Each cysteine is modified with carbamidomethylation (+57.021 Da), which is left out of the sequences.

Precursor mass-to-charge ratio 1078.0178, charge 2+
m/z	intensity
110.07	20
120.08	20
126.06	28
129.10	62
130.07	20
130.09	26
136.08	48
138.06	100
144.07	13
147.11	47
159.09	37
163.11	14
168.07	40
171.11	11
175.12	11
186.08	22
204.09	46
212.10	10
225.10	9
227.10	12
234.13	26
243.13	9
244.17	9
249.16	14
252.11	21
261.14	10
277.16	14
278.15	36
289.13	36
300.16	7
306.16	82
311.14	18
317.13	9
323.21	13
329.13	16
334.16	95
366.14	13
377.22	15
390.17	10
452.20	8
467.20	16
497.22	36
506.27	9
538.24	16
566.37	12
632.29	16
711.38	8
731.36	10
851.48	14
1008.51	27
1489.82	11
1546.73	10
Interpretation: WFYIAGASHNPEYLEVMK (90%)
PTMs: none
Calculated mass: 2154.0244 Da
Share of listed intensity explained: 48%
Protein's organism: Equus caballus
Peak identities: 334.16: b2, 306.16: a2, 129.10: y1-H2O, 136.08: immonium Y, 147.11: y1, 159.09: immonium W, 278.15: y2, 497.22: b3, 1008.51: y8, 130.09: y1-NH3, 120.08: immonium F, 110.07: immonium H, 632.29: int PEYLE, 377.22: y3, 731.36: int PEYLEV, 390.17: int PEY, 506.27: y4

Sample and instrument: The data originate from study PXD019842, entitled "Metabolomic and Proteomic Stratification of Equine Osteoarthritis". Sample organism: Equus caballus. The sample: material: synovial fluid; extract: native (no depletion). Enzymatic digestion was performed using trypsin. Spectrometer: Q Exactive.